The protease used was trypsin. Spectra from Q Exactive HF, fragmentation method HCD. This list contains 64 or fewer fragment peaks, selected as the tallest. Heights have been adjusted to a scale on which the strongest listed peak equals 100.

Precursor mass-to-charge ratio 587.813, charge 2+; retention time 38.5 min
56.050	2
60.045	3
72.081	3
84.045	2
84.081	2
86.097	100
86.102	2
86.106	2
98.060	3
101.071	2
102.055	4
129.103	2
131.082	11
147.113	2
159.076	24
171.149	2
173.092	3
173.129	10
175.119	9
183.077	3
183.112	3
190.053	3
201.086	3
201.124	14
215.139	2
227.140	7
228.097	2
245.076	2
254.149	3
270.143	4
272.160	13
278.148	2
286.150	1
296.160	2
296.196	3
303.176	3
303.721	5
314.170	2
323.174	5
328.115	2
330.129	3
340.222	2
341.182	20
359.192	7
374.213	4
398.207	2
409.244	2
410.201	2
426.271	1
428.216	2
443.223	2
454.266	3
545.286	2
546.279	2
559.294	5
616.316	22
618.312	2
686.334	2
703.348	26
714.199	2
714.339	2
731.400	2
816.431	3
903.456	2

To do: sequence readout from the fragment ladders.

Neutral precursor mass: 1173.611 Da, from m/z 587.813 at charge 2+.

The y ladder begins at 19.018 (water plus a proton) and is read from the C-terminus:
y1 175.119: +156.101 = R
y2 303.176: +128.057 = Q
y3 374.213: +71.037 = A
y5 559.294: +185.081 = tentatively A + N, or G + Q, order unknown
y6 616.316: +57.022 = G
y7 703.348: +87.032 = S
y8 816.431: +113.083 = L/I
y9 903.456: +87.025 = S
Remaining mass between the last y ion and MH+: 271.16 = an open gap

Take a proton (1.007) as the start and read the b series from the N-terminus:
b2 159.076: +158.069 = tentatively A + S, or G + T, order unknown
b3 272.160: +113.084 = L/I
b4 359.192: +87.032 = S

That gives [gap 158.069]LSLSG[gap 185.081]AQR; these steps do not settle the rest. L stands for leucine or isoleucine, which have the same mass.

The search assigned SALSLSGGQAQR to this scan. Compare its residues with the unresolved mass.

158.069: SA, 158.069 by calculation
185.081: GQ, 185.080 by calculation
Peptide mass: 1173.610 Da (calculated).

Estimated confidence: confident, 99%
Annotated peaks:
86.097 → imm. L/I
703.348 → y7
159.076 → b2
616.316 → y6
341.182 → b4-H2O
201.124 → int LS
272.160 → b3
131.082 → a2
173.129 → int LS-CO
175.119 → y1
359.192 → b4
559.294 → y5
374.213 → y3
303.176 → y2
60.045 → a1
454.266 → b5-H2O
254.149 → b3-H2O
183.112 → int LS-H2O
816.431 → y8
903.456 → y9
84.045 → imm. Q-NH3
101.071 → imm. Q
286.150 → y2-NH3